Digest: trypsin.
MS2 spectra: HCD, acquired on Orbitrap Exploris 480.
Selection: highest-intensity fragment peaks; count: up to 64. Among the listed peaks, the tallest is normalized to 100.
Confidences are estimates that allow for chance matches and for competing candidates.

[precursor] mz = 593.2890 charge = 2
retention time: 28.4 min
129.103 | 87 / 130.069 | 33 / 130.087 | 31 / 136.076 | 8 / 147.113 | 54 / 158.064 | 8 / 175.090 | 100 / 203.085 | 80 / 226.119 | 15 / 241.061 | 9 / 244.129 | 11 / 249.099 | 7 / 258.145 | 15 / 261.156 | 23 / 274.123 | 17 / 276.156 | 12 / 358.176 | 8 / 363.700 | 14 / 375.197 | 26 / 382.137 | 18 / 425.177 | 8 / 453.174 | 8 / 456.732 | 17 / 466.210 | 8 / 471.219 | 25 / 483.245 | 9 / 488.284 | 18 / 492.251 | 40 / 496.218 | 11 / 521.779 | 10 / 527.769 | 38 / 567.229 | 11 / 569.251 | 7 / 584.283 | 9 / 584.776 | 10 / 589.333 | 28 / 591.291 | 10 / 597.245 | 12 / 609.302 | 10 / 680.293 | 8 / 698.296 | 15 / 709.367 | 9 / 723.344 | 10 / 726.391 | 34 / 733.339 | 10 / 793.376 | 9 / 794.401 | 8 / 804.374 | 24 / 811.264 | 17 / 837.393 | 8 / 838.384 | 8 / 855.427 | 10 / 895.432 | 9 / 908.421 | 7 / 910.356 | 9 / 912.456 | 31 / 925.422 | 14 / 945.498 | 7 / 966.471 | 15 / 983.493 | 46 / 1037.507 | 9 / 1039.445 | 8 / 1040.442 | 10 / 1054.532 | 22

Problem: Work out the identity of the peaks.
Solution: y1-H2O at 129.103; y1-NH3 at 130.087; y1 at 147.113; a2 at 175.090; b2 at 203.085; y2-NH3 at 244.129; y2 at 261.156; b3 at 274.123; y3-NH3 at 358.176; y6^2 at 363.700; y3 at 375.197; internal-GEHT at 425.177; y8^2 at 456.732; y9-H2O^2 at 483.245; y4 at 488.284; y9^2 at 492.251; y10^2 at 527.769; a6 at 569.251; precursor-H2O^2 at 584.283; precursor-NH3^2 at 584.776; y5 at 589.333; b6 at 597.245; b7 at 698.296; y6-NH3 at 709.367; y6 at 726.391; b8-H2O at 793.376; y7 at 855.427; y8-NH3 at 895.432; y8 at 912.456; b9 at 925.422; y9-NH3 at 966.471; y9 at 983.493; y10-NH3 at 1037.507; y10 at 1054.532

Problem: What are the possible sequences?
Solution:
1) MAAGEHTINNK (99%)

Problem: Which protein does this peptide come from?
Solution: RRM domain-containing protein (692750, A0A8R2C640), residues 101 to 111; the same sequence is also encoded elsewhere (other genes: 1).

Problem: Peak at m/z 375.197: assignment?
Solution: m/z 375.197 represents y3, namely the last 3 residues (NNK), charge 1+.

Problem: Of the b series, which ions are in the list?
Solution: b2, b3, b6, b7 and b9.